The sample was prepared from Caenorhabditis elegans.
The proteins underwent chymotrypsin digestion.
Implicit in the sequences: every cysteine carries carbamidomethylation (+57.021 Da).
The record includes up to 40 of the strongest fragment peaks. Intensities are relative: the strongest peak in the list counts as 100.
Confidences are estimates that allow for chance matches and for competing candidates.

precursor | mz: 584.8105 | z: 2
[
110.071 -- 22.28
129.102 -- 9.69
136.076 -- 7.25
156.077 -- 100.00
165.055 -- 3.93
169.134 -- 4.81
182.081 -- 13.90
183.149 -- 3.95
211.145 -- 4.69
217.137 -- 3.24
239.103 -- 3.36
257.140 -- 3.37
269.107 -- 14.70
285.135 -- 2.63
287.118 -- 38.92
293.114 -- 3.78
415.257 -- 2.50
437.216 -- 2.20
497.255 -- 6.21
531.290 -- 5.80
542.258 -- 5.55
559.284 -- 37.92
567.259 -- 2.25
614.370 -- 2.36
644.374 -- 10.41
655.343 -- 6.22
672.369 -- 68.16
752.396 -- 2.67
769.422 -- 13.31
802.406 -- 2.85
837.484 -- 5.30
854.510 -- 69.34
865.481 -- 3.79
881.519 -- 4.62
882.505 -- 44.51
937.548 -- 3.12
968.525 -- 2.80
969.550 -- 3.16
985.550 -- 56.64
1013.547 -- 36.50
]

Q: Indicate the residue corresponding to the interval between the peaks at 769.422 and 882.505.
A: Gap: 113.083 | Match: leucine or isoleucine (L/I) | Residue mass: 113.084

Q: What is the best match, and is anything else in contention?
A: RSVSELPIMH
ID confidence: 99%
Close rivals: n/a

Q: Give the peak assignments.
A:
110.07  immonium H
156.08  y1
183.15  internal LP-CO
211.15  internal LP
269.11  y2-H2O
287.12  y2
497.26  y4
531.29  a5
542.26  b5-NH3
559.28  b5
644.37  a6
655.34  b6-NH3
672.37  b6
752.40  b7-NH3
769.42  b7
854.51  a8
865.48  b8-NH3
882.51  b8
985.55  a9
1013.55  b9

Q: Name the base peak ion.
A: The ion at m/z 156.077 is y1, corresponding to the last residue (H), charge 1+.

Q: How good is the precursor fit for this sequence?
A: By calculation the m/z is 584.8108, which means an error of -0.5 ppm.

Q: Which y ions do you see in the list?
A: y1, y2 and y4.

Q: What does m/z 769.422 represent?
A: That peak, m/z 769.422, is b7: the first 7 residues (RSVSELP), charge 1+.